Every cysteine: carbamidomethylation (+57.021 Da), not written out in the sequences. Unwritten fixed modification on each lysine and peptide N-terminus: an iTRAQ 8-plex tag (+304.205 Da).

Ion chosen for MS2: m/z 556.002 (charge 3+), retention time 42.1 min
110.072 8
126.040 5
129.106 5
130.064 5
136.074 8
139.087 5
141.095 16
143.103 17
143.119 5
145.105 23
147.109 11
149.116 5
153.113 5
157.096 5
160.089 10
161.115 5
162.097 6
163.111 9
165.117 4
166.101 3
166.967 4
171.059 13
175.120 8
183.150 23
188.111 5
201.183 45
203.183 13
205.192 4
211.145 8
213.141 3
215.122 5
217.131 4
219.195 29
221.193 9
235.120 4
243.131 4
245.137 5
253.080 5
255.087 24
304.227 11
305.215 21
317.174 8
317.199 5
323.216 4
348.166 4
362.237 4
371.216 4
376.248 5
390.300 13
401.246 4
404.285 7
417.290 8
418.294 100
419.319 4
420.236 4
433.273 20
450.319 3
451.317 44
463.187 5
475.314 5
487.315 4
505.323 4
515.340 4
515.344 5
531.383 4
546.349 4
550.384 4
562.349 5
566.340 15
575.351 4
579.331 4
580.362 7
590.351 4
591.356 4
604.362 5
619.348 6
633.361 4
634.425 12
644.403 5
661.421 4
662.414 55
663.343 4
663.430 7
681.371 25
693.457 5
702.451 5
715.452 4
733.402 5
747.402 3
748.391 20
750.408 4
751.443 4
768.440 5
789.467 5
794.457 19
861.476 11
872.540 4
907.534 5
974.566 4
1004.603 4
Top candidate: LPFPIIDDK
Chance of being right: 0.99
Mods: only the fixed ones; Chemical formula: C65[13C]14H128N16[15N]2O20; Theoretical neutral mass: 1664.9963 Da; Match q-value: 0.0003; Observed mass: 1664.984 Da; Order not shown by the fragments: none
Matched peaks:
a1: 390.300
b1: 418.294
y1: 451.317
b2: 515.344
y2: 566.340
a3: 634.425
b3-H2O: 644.403
b3: 662.414
y3: 681.371
y4: 794.457
b5: 872.540
y5: 907.534
y6: 1004.603

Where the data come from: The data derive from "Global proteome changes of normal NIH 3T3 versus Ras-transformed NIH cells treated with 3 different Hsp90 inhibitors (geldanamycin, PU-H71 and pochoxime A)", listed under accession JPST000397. Taxonomy: Mus musculus. An isogenic pair of normal and Ras-transformed NIH-3T3 mouse fibroblasts was used to test how three chemically different Hsp90 inhibitors (geldanamycin, PU-H71, pochoxime A) change the proteome, and whether transformed cells are more sensitive. Cells were treated at IC25 doses or with DMSO for 24 h, and the eight conditions were multiplexed with iTRAQ 8-plex in three biological experiments, each fractionated before LC-MS/MS. Sample details: material: cultured fibroblast cells; time: 24 h treatment; medium: DMEM with 10% fetal bovine serum; mixed in run: normal NIH-3T3 and Ras-transformed NIH-3T3 cells treated with vehicle (DMSO), geldanamycin, PU-H71 or pochoxime A. Digestion of the proteins employed trypsin. Acquisition was done on TripleTOF 5600.